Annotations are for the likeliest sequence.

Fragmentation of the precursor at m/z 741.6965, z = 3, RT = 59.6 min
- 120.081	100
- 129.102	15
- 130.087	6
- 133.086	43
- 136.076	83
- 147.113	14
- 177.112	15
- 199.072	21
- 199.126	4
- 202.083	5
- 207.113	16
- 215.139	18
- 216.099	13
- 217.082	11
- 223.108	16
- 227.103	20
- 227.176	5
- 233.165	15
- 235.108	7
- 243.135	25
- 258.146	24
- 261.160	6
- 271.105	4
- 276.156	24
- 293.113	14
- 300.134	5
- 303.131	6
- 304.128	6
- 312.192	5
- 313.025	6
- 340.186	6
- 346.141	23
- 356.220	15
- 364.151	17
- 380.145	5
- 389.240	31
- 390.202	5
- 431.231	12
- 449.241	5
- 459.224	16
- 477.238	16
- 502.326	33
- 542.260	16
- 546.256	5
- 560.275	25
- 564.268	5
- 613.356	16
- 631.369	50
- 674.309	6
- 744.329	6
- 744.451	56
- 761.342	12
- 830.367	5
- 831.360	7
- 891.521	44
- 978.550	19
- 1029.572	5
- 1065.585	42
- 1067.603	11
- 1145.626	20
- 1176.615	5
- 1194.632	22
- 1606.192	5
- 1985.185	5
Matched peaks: [(120.08, "F immonium"), (129.10, "y1-H2O"), (130.09, "y1-NH3"), (136.08, "Y immonium"), (147.11, "y1"), (199.07, "b2-H2O"), (202.08, "int. NS"), (207.11, "int. SF-CO"), (215.14, "int. LT"), (216.10, "int. TN"), (217.08, "b2"), (227.18, "int. LL"), (233.17, "int. FL-CO"), (235.11, "int. SF"), (243.14, "int. LE"), (258.15, "y2-H2O"), (261.16, "int. FL"), (276.16, "y2"), (293.11, "int. YE"), (303.13, "int. TNS"), (346.14, "b3-H2O"), (356.22, "int. LEL"), (364.15, "b3"), (380.15, "int. SYE"), (389.24, "y3"), (390.20, "int. FLE"), (449.24, "a4"), (459.22, "b4-H2O"), (477.24, "b4"), (502.33, "y4"), (560.28, "b5-H2O"), (613.36, "y5-H2O"), (631.37, "y5"), (674.31, "b6-H2O"), (744.45, "y6"), (761.34, "b7-H2O"), (891.52, "y7"), (978.55, "y8"), (1065.59, "y9"), (1176.62, "y10-H2O"), (1194.63, "y10")]
Hits:
#1 ESFLTNSSYESSFLELLEK | almost certain, 99%
Elemental formula: C100H151N21O36; Theoretical neutral mass: 2222.0631 Da; Intensity explained: 79%; Source protein: Surfactant-associated protein 2 (SFTA2, Q6UW10); Protein positions: 32-50

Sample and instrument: The biological source of the sample is Homo sapiens. The protease used was trypsin. The fragmentation method was HCD.